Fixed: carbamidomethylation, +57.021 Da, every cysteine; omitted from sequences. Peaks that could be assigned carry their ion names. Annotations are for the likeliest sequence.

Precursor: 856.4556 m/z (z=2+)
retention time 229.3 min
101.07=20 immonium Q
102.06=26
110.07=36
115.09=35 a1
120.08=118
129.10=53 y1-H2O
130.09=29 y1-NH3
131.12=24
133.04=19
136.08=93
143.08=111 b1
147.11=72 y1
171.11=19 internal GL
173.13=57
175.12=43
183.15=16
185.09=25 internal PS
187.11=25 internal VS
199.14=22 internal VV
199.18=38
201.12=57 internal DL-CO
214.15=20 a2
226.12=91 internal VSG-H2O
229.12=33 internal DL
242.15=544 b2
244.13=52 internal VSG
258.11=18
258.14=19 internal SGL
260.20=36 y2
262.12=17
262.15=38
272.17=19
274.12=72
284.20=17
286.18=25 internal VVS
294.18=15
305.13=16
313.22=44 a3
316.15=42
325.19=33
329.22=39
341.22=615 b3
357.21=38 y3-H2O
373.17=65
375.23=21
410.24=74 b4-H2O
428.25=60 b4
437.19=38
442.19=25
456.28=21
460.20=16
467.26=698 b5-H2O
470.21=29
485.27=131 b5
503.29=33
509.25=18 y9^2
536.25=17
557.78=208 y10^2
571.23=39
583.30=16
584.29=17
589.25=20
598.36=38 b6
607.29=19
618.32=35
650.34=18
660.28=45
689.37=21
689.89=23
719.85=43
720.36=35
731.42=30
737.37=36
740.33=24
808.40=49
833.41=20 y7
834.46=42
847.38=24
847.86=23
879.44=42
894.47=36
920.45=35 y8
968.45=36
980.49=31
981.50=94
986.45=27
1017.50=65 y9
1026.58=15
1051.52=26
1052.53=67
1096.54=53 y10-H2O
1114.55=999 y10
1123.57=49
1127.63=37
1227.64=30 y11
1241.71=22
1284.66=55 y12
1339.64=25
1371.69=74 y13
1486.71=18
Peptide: [Carbamyl]-VVVSGLPPSGSWQDLK, probability 0.99
Modifications: carbamylation on the N-terminus
Chemical formula: C77H122N20O24
Theoretical neutral mass: 1710.8941 Da
Bond coverage: 11 of 15
Protein match: Serine/arginine-rich splicing factor 1 (SRSF1, Q07955)
Location: 123-138
Neutral mass: 1710.897 Da
Order not fixed by the main ion series: G10-D14

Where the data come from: The sample analysed here came from Homo sapiens. Conditions of this sample: material: cell line; strain: 59M. Enzyme used for proteolysis: trypsin. Precursors were fragmented using HCD.